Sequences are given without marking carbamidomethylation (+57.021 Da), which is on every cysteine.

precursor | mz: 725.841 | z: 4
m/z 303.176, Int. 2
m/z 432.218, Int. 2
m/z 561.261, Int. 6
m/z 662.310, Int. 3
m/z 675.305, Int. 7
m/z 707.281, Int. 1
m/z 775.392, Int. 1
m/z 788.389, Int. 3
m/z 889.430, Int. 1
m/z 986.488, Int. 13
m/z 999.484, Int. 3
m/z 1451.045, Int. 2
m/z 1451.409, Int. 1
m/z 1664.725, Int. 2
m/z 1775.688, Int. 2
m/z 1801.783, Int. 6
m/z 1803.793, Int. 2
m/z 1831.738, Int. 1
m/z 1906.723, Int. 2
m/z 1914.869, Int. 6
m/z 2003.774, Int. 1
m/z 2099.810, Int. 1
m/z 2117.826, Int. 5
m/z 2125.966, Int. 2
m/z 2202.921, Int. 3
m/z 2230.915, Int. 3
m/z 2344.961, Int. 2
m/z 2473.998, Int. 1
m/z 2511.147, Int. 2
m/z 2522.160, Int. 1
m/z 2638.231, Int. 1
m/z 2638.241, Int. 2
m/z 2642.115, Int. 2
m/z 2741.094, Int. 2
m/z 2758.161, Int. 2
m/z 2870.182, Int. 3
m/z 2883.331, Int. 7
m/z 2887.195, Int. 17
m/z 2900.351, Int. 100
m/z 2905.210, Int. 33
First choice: FNK(prop)DQQSAFYEILNM(ox)PNLNEEQR
Match confidence: very low
Observed mass: 2899.335 Da
Labelled peaks: 303.176 -> y2; 432.218 -> y3; 561.261 -> b4; 675.305 -> y5; 788.389 -> y6; 999.484 -> y8; 2900.351 -> parent

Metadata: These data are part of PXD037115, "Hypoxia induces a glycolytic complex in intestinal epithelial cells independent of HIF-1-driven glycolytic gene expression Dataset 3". Organism(s): Homo sapiens. Conditions of this sample: strain: Caco-2; material: cells. Digested with trypsin. The spectra were recorded on Q Exactive. Where isotope peaks gave a fragment's charge, it was converted to its singly charged m/z.